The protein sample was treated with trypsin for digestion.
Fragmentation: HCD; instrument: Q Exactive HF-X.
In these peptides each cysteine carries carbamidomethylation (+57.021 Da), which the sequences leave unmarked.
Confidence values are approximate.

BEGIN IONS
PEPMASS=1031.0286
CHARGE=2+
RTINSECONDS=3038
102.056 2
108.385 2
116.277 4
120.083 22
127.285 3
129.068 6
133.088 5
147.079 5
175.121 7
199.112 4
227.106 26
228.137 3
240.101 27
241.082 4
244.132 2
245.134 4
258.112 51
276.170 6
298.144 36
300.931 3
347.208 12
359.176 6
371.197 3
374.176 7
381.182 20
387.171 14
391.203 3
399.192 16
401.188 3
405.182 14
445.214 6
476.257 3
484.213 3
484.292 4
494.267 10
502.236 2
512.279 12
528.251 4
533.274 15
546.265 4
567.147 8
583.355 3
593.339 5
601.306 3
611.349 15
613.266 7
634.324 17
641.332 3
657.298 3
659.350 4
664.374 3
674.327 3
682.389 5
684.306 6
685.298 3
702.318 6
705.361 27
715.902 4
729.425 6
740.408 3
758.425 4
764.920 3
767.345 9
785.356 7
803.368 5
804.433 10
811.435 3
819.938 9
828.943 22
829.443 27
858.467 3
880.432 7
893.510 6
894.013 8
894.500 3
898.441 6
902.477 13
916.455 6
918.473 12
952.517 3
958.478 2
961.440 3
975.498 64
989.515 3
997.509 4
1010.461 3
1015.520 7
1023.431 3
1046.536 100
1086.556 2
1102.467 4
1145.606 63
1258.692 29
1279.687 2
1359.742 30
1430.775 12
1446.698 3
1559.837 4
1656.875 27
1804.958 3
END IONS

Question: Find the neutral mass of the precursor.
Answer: Neutral mass: 2060.043 Da; formula: (m/z − 1.00728) × 2.

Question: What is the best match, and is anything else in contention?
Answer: EQFPEATLVAGNVATGEATR - confident

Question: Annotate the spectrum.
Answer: a1 = 102.056, Imm-F = 120.083, internal-AG = 129.068, y1 = 175.121, internal-PE-CO = 199.112, internal-PE = 227.106, internal-VAG = 228.137, b2-H2O = 240.101, b2-NH3 = 241.082, internal-FP = 245.134, b2 = 258.112, y2 = 276.170, internal-PEA = 298.144, y3 = 347.208, internal-FPE = 374.176, b3-H2O = 387.171, internal-PEAT = 399.192, b3 = 405.182, internal-FPEA = 445.214, y4 = 476.257, b4 = 502.236, internal-PEATL = 512.279, y5 = 533.274, internal-PEATLV = 611.349, b5-H2O = 613.266, y6 = 634.324, a6 = 674.327, b6-H2O = 684.306, b6-NH3 = 685.298, b6 = 702.318, y7 = 705.361, b7-H2O = 785.356, b7 = 803.368, y8 = 804.433, y17-H2O^2+ = 819.938, y17^2+ = 828.943, y17^2+ isotope = 829.443, b8-H2O = 898.441, y18^2+ = 902.477, b8 = 916.455, y9 = 918.473, y10-NH3 = 958.478, y10 = 975.498, b9-H2O = 997.509, b9 = 1015.520, y11 = 1046.536, b10 = 1086.556, y12 = 1145.606, y13 = 1258.692, y14 = 1359.742, y15 = 1430.775, y17 = 1656.875

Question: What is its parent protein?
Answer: Inosine-5'-monophosphate dehydrogenase (guaB, A0A2R8A4L3, Carnobacterium divergens), residues 271 to 290.

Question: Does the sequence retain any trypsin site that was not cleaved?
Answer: No site was missed.

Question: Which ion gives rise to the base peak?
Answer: m/z 1046.536 corresponds to y11, i.e. the last 11 residues (AGNVATGEATR), charge 1+.